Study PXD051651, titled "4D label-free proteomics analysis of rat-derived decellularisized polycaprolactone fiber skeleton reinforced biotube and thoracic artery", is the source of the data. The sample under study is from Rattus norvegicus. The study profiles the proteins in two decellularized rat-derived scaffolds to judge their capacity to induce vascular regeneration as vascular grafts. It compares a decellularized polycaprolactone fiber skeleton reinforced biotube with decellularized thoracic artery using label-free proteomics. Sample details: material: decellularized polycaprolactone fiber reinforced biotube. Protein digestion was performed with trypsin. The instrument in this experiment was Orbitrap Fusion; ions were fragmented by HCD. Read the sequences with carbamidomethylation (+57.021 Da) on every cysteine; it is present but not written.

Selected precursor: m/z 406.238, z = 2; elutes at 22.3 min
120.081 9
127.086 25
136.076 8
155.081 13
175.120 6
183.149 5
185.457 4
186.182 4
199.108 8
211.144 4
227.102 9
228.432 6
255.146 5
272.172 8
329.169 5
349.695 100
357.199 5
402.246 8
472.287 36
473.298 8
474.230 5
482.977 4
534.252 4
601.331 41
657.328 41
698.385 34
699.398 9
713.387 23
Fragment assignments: y6++ = 349.695 | y5 = 601.331 | y4 = 472.287 | y6 = 698.385 | int(PE) = 227.102 | y2 = 272.172 | int(PE-CO) = 199.108 | y1 = 175.120 | a2 = 183.149 | y2-NH3 = 255.146 | b2 = 211.144
Candidate sequences:
1) LPESIPR (confidence 0.65)
2) IPESLPR (confidence 0.30)
Observed mass: 810.461 Da